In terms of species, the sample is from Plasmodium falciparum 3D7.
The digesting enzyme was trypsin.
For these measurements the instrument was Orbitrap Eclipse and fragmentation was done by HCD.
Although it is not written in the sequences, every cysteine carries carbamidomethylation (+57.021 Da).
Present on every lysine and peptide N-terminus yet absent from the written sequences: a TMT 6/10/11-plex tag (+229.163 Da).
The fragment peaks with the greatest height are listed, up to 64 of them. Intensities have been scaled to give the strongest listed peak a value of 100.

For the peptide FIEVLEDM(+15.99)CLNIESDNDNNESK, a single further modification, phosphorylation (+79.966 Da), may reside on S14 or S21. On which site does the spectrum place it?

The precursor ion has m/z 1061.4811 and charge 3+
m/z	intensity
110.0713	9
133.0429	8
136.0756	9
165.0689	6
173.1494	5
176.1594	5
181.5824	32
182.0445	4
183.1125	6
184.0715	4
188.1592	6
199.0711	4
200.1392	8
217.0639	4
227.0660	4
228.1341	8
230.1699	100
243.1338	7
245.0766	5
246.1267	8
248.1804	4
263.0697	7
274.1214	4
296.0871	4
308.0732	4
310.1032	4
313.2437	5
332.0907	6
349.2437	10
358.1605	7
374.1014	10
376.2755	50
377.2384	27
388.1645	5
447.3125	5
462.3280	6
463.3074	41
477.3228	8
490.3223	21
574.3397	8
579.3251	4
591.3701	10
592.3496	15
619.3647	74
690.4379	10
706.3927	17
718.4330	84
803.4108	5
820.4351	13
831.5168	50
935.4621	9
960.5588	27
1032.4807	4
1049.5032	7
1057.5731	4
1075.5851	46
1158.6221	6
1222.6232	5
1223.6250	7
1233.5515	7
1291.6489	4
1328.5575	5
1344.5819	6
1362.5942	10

When tested against y2 at 463.3074, y3 at 592.3496 and y4 at 706.3927, the placement at S14 holds and the placement at S21 does not. The modification is on S14: FIEVLEDM(+15.99)CLNIES(+79.97)DNDNNESK.

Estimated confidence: 99%
Marked peaks: {"immonium C(cam)": 133.04, "internal LN-CO": 200.14, "internal ED-H2O": 227.07, "internal LN": 228.13, "intact tag": 230.17, "internal IE": 243.13, "internal ED": 245.08, "internal CL-CO": 246.13, "internal DM(+15.99)": 263.07, "internal CL": 274.12, "internal M(+15.99)C": 308.07, "a1": 349.24, "internal LED": 358.16, "y1": 376.28, "b1": 377.24, "internal CLN": 388.16, "a2": 462.33, "y2": 463.31, "b2": 490.32, "y3-H2O": 574.34, "a3": 591.37, "y3": 592.35, "b3": 619.36, "a4": 690.44, "y4": 706.39, "b4": 718.43, "y5-NH3": 803.41, "y5": 820.44, "b5": 831.52, "y6": 935.46, "b6": 960.56, "y7-NH3": 1032.48, "y7": 1049.50, "b7-H2O": 1057.57, "b7": 1075.59, "b8-CH4SO": 1158.62, "b8": 1222.62, "b8 iso1": 1223.63, "y9-H3PO4": 1233.55, "y10-H3PO4": 1362.59}